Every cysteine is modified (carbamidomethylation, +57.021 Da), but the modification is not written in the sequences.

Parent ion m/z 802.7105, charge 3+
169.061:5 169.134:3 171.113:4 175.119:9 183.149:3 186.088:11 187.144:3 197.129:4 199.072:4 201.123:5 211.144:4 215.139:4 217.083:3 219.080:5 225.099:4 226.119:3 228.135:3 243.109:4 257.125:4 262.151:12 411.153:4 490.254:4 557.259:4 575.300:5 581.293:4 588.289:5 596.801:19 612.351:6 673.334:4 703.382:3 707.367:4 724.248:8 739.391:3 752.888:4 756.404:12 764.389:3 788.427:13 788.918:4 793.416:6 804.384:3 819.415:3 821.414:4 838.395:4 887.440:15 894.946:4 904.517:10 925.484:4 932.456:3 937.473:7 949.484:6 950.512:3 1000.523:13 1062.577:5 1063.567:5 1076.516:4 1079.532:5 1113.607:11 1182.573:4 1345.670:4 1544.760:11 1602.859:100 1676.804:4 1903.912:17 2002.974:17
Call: GQAM[Oxidation]VDLMAQYEQHGLQLDSR (99%)
Calculated monoisotopic mass: 2405.1104 Da
Precursor error: -0.3 ppm
Matched intensity: 27%
Bond coverage: 14 of 20
Protein match: Nitrate reductase molybdenum cofactor assembly chaperone NarJ (narJ, A0AB37VJC3)
Residues: 88-108
Peak annotations: b2-NH3 169.061; y1 175.119; b2 186.088; b3 257.125; y2 262.151; y4 490.254; y11^2 673.334; y7 788.427; y14^2 838.395; y15^2 894.946; y8 925.484; y10 1182.573; y11 1345.670; y13 1544.760; y16 1903.912; y17 2002.974

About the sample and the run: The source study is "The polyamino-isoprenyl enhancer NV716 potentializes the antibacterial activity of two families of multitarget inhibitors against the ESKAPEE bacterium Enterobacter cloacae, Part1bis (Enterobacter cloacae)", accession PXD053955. The sample derives from Enterobacter cloacae. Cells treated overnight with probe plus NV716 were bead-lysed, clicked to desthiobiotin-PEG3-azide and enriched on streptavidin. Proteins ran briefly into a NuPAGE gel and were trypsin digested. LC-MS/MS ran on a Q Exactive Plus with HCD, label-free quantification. The digest was prepared with trypsin. The experiment used Q Exactive Plus as its mass spectrometer. Processing: isotope clusters collapsed and converted to charge 1; other peaks left as measured.